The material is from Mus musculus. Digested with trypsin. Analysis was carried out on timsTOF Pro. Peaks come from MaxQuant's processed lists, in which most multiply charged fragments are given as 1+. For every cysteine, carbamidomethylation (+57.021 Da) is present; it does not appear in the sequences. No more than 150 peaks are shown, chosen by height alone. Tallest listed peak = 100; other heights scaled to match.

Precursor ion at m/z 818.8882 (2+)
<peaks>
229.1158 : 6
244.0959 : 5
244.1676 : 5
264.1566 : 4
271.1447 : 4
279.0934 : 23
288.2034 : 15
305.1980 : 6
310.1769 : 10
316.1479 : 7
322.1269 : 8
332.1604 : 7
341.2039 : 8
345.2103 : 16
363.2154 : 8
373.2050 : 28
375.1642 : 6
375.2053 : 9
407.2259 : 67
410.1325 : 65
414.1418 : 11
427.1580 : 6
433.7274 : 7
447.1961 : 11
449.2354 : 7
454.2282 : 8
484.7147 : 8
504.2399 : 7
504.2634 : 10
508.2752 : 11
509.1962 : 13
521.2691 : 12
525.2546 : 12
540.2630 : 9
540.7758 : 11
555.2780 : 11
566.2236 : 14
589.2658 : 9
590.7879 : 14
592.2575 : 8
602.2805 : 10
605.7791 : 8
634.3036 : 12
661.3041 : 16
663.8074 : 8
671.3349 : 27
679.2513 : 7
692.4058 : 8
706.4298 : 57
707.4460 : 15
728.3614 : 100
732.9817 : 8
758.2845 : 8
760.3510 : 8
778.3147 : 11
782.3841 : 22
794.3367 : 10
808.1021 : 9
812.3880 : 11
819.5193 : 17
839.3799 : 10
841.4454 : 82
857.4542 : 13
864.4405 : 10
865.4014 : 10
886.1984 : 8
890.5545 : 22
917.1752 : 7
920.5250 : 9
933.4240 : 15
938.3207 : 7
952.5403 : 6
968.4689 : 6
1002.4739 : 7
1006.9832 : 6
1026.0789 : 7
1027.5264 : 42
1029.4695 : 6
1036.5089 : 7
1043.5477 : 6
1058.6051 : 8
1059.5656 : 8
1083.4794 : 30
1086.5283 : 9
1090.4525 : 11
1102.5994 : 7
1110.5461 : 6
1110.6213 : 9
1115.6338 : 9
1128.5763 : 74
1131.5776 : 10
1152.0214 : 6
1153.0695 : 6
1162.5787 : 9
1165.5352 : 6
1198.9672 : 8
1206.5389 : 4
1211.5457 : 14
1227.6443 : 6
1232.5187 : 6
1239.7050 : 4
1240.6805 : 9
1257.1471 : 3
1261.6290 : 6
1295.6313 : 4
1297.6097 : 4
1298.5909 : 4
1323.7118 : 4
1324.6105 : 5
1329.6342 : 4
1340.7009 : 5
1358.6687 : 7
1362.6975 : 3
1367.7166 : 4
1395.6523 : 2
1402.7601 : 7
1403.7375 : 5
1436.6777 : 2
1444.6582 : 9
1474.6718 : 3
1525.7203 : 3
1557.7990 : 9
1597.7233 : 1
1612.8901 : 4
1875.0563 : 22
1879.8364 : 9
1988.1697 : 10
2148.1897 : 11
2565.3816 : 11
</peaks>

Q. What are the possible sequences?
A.
#1 YDMVTWLGYTPYK (near certain, 99%)

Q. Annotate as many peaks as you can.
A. y2+ +YK = 310.1769, y3+ +P = 407.2259, y4+ +T = 508.2752, y5+ +Y = 671.3349, y6+ +G = 728.3614, y7+ +L = 841.4454, y8+ +W = 1027.5264, y9+ +T = 1128.5763, y10+ +V = 1227.6443, y11+ +M = 1358.6687, b2+ +YD = 279.0934, b3+ +M = 410.1325, b4+ +V = 509.1962, y9-H2O+ = 1110.5461, b6-H2O+ = 778.3147, int(MVT) = 332.1604

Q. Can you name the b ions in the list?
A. b2, b3 and b4.